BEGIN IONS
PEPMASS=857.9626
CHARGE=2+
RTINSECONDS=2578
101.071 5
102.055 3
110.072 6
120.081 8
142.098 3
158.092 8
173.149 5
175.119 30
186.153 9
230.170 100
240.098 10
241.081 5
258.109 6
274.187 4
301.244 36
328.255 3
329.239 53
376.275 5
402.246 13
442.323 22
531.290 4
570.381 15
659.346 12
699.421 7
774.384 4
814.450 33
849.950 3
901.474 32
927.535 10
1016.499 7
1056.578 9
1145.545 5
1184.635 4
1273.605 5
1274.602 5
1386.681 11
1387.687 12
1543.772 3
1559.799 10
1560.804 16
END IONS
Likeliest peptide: (+229.16)-VLQEDLEQEQVR (high, 99%)
Modifications: a TMT 6/10/11-plex tag on the N-terminus | Molecular formula: C70[13C]4H124N19[15N]O26 | Calculated mass: 1713.9100 Da | Precursor mass error: +0.4 ppm | Intensity explained: 85% | Bonds covered: 11 of 11 | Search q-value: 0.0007 | Source protein: Dystrophin (Dmd, P11531)
Peak identities:
101.071 immonium Q
102.055 immonium E
158.092 y1-NH3
175.119 y1
230.170 intact tag
240.098 int(QE-H2O)
258.109 int(QE)
274.187 y2
301.244 a1
329.239 b1
402.246 y3
442.323 b2
531.290 y4
570.381 b3
659.346 y5
699.421 b4
814.450 b5
901.474 y7
927.535 b6
1016.499 y8
1056.578 b7
1145.545 y9
1184.635 b8
1273.605 y10
1274.602 y10 M+1
1386.681 y11
1387.687 y11 M+1

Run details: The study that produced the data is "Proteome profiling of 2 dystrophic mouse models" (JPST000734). The sample analysed here came from Mus musculus. Experimental condition: strain: C57BL/6 background; material: tibialis anterior muscle; health: mixed: healthy and Duchenne muscular dystrophy models; time: 16 weeks of age; multiplexed genotypes: wild type, mdx, mdx52 (3 mice each); fraction: IEF fraction 17. Cleaved with trypsin. The instrument was Q Exactive, and the fragmentation method was HCD.